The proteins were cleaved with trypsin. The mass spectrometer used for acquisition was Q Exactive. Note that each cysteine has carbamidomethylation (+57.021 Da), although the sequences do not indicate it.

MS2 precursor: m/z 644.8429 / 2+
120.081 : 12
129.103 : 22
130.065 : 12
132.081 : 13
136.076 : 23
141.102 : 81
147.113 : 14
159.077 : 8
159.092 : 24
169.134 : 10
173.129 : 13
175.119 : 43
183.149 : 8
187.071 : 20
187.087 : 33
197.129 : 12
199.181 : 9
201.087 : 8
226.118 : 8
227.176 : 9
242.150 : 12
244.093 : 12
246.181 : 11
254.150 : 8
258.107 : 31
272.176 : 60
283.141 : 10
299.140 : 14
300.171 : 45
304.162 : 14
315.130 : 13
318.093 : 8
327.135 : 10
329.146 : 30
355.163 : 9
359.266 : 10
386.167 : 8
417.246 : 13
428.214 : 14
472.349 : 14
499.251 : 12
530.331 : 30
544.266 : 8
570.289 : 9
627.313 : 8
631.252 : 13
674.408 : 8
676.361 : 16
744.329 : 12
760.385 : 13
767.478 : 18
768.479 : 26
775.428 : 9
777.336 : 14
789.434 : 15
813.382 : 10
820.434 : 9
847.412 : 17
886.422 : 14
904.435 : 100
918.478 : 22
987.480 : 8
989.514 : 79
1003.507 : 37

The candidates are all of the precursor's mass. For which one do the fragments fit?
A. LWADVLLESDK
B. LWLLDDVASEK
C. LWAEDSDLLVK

C, peptide LWAEDSDLLVK.

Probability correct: 99%
Peak annotations: 147.113 y1, 246.181 y2, 359.266 y3, 472.349 y4, 674.408 y6, 789.434 y7, 918.478 y8, 989.514 y9, 300.171 b2, 129.103 y1-H2O, 272.176 a2, 318.093 internal DSD, 159.092 imm W